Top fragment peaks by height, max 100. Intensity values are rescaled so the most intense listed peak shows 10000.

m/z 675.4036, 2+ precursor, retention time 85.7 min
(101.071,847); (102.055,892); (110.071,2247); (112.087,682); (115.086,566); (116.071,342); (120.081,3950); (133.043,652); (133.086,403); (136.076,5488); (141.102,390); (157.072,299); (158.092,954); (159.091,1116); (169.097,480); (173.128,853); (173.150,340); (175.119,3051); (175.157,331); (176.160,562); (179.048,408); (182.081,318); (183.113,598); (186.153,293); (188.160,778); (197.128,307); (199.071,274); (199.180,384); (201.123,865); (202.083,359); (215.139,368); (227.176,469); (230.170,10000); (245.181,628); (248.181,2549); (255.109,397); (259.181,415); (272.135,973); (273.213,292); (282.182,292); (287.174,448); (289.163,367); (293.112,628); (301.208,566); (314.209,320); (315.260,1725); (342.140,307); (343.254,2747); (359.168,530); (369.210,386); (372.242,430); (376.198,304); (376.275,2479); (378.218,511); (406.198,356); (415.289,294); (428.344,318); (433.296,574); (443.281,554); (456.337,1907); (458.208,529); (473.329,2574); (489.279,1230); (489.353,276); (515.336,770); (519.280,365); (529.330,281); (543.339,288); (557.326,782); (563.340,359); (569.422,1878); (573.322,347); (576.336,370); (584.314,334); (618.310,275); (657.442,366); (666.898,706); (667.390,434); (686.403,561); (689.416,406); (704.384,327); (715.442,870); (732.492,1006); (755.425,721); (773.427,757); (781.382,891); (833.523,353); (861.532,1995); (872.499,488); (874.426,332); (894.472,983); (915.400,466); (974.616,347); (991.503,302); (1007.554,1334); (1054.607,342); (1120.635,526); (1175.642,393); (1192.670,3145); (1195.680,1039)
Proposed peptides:
1. [+229.1629]-LLIYQ[+0.9840]ISNR (confidence 99%)
Calculated mass: 1348.7917 Da
Explained intensity: 44%
Protein: Ig-like domain-containing protein (A0A3Q1NKQ0)
Protein's organism: Bos taurus
Observed mass: 1348.793 Da
Residues the ladder does not order: none
Peaks accounted for:
mz,ion
112.087,imm R-NH3
136.076,imm Y
158.092,y1-NH3
175.119,y1
230.170,tag ion
272.135,y2-NH3
289.163,y2
315.260,a1
343.254,b1
359.168,y3-NH3
376.198,y3
406.198,IYQ[+0.9840] internal
428.344,a2
456.337,b2
489.279,y4
519.280,LIYQ[+0.9840] internal
569.422,b3
666.898,precursor-NH3++
732.492,b4
781.382,y6
861.532,b5
894.472,y7
974.616,b6
1007.554,y8

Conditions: The sample was taken from Bos taurus. Sample conditions: material: serum; time: 12-24 h after calving; mixed groups: retained placenta and physiologic puerperium samples plus pooled internal standard. Enzyme: trypsin. The instrument used was Q Exactive.